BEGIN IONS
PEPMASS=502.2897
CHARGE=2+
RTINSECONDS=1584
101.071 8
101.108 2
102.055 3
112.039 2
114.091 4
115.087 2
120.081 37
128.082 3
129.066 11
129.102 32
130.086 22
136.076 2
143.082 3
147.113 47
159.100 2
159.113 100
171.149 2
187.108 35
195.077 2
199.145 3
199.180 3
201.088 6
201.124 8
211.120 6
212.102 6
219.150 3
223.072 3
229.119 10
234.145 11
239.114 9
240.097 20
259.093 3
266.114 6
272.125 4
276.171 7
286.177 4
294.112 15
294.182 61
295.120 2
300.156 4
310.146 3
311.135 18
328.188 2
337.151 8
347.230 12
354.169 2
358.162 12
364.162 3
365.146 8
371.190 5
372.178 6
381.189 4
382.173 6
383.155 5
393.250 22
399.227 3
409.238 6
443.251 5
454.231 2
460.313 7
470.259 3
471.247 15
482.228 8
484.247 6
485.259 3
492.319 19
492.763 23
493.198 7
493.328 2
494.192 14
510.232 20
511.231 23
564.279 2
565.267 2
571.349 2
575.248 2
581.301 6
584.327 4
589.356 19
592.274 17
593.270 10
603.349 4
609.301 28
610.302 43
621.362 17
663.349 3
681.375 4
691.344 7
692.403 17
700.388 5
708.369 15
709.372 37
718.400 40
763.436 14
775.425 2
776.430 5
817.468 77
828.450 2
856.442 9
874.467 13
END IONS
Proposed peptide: SVVEEIISK
ID confidence: 99%
Modified residues: none; Formula: C44H78N10O16; Monoisotopic mass: 1002.5597 Da; Mass error: +5.1 ppm; Explained intensity: 39%; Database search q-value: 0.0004; Neutral mass: 1002.565 Da; Stretches of unproven order: S1-V2
Annotation: Imm-K (101.108); Imm-E (102.055); y1-H2O (129.102); y1-NH3 (130.086); y1 (147.113); a2 (159.113); b2 (187.108); y2 (234.145); b3 (286.177); int(VVE) (328.188); y3 (347.230); int(EEI-H2O) (354.169); int(VEE) (358.162); int(EEI) (372.178); y7^2+ (409.238); int(EIIS) (443.251); y4 (460.313); int(VEEI) (471.247); int(EEII) (485.259); y5-H2O (571.349); y5 (589.356); y6-H2O (700.388); y6 (718.400); y7 (817.468)

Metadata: The study's record names Nitratidesulfovibrio vulgaris str. Hildenborough and Methanococcus maripaludis S2. The sample: treatment: monoculture; material: whole cells; medium: CCMA medium, anaerobic, 37 °C; time: stationary phase. Protease for the digest: trypsin. Instrument: Orbitrap Exploris 480 (fragmentation by HCD).